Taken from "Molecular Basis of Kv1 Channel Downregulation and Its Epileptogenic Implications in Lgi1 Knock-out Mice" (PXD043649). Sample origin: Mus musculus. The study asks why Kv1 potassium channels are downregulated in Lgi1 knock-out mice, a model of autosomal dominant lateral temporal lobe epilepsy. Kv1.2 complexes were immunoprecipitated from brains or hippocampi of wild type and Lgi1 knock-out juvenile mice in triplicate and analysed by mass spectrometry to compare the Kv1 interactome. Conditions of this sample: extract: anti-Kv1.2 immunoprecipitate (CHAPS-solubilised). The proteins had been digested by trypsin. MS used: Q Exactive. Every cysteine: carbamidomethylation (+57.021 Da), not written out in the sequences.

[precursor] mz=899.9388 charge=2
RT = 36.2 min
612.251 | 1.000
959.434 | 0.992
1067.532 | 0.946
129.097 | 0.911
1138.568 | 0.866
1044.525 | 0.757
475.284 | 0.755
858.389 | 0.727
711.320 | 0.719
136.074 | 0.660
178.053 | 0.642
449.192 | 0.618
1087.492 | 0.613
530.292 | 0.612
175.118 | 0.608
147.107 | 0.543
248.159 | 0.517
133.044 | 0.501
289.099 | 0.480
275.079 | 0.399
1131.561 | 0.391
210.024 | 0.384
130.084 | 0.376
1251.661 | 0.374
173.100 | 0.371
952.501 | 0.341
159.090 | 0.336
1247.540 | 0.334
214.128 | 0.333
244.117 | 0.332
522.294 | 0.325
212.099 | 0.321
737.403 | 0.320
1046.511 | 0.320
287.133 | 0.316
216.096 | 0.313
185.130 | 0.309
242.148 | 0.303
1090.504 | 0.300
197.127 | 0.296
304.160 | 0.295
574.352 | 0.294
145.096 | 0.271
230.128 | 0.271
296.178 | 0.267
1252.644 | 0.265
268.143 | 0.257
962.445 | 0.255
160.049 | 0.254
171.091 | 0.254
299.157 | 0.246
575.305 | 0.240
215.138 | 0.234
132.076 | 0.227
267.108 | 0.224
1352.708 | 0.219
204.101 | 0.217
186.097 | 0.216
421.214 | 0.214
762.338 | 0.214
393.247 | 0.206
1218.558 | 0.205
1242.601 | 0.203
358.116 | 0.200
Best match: TANCTLAN[+0.9840]TNYVNITK
Conf.: very likely
Formula: C75H123N21O28S
Monoisotopic mass: 1797.8567 Da
Mass error: +3.5 ppm
Bonds covered: 9 of 15
Order not fixed by the main ion series: T1-N3, T9-Y11, N13-I14, T15-K16
Fragment matches: 248.159 -> y2+, 475.284 -> y4+, 574.352 -> y5+, 952.501 -> y8+, 1067.532 -> y9+, 1138.568 -> y10+, 1251.661 -> y11+, 1352.708 -> y12+, 287.133 -> b3+, 130.084 -> y1-NH3+, 145.096 -> a2+, 136.074 -> immonium Y